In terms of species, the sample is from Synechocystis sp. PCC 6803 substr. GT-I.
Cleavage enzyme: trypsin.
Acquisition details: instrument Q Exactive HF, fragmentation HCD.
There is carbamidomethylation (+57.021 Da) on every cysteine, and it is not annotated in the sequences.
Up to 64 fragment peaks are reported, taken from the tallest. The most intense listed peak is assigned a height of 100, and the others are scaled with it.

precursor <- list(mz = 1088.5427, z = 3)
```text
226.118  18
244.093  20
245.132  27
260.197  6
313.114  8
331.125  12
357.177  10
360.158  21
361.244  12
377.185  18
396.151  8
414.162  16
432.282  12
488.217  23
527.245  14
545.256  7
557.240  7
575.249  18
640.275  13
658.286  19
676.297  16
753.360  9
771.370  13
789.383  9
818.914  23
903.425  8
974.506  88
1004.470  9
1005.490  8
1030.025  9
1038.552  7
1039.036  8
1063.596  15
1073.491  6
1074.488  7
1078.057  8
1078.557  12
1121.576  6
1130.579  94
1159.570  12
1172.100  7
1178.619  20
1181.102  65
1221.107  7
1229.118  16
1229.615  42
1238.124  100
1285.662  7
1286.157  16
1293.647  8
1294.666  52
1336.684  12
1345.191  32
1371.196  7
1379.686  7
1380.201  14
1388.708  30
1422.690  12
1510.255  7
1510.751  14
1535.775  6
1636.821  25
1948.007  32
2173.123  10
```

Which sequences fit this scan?
MIDQSTLNTSPQPTITIEDDRTGMSVATLK (very high)

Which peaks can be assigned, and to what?
1238.124  y23(2+)
1130.579  y21(2+)
974.506  y18(2+)
1181.102  y22(2+)
1294.666  y24(2+)
1229.615  y23-H2O(2+) 13C
1345.191  y25(2+)
1948.007  y18
1388.708  y26(2+)
245.132  b2
1636.821  y15
818.914  y15(2+)
488.217  b4
360.158  b3
244.093  internal-DQ
1178.619  y11
658.286  b6-H2O
226.118  internal-PQ
575.249  b5
1286.157  y24-NH3(2+)
1229.118  y23-H2O(2+)
676.297  b6
1063.596  y10
1510.751  y28(2+) 13C
1380.201  y26-NH3(2+)
771.370  b7-H2O
361.244  y3
1078.557  y20-NH3(2+)
1422.690  y13
432.282  y4
1336.684  y25-NH3(2+)
331.125  internal-DQS
357.177  internal-IDQ
2173.123  y20
789.383  b7
1004.470  b9
1030.025  y19-NH3(2+)
903.425  b8
1078.057  y20-H2O(2+)
1293.647  y12
313.114  internal-DQS-H2O
557.240  b5-H2O
1510.255  y28(2+)
1285.662  y24-H2O(2+)
1074.488  b10-H2O 13C
1172.100  y22-H2O(2+)
1121.576  y21-H2O(2+)
260.197  y2
1535.775  y14
1073.491  b10-H2O

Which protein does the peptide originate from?
Alpha-1,4 glucan phosphorylase (glgP, P73546), residues 13 to 42.